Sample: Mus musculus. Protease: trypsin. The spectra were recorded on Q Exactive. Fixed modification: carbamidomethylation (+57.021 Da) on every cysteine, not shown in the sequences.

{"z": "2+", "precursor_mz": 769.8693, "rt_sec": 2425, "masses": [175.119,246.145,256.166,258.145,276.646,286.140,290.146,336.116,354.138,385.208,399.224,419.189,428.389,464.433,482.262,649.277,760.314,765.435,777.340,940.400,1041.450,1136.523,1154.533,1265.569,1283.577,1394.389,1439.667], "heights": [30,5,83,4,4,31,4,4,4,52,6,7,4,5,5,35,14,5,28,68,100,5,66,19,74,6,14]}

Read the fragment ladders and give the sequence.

With a charge of 2+, the precursor at m/z 769.8693 amounts to 1537.724 Da as a neutral molecule.

y series | from C-terminus | start H2O + H+ (19.018):
y1 175.119: +156.101 = R
y2 290.146: +115.027 = D
y3 419.189: +129.043 = E
y5 649.277: +230.088 = a gap (could be E + T, in either order)
y6 777.340: +128.063 = Q
y7 940.400: +163.060 = Y
y8 1041.450: +101.050 = T
y9 1154.533: +113.083 = L/I
y10 1283.577: +129.044 = E
y? 1439.667: +156.090 = a gap (could be R, or G + V, in either order)
Spacing between the final y ion and MH+: 99.06 = V

b series | from N-terminus | start H+ (1.007):
b2 256.166: +255.159 = a gap (could be R + V, in either order)
b3 385.208: +129.042 = E

Sequence with mass gaps: V<156.090>ELTYQ<230.088>EDR. Any L could be I.

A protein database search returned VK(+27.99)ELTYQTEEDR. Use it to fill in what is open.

156.090: K(+27.99), 156.090 by calculation
230.088: TE, 230.090 by calculation
Calculated mass 1537.726 Da; observed 1537.724 Da.

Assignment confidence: 90%
Assigned peaks: 175.119: y1 | 256.166: b2 | 258.145: K(+27.99)E-CO internal | 286.140: K(+27.99)E internal | 290.146: y2 | 385.208: b3 | 399.224: K(+27.99)EL internal | 419.189: y3 | 649.277: y5 | 760.314: y6-NH3 | 777.340: y6 | 940.400: y7 | 1041.450: y8 | 1136.523: y9-H2O | 1154.533: y9 | 1265.569: y10-H2O | 1283.577: y10 | 1439.667: y11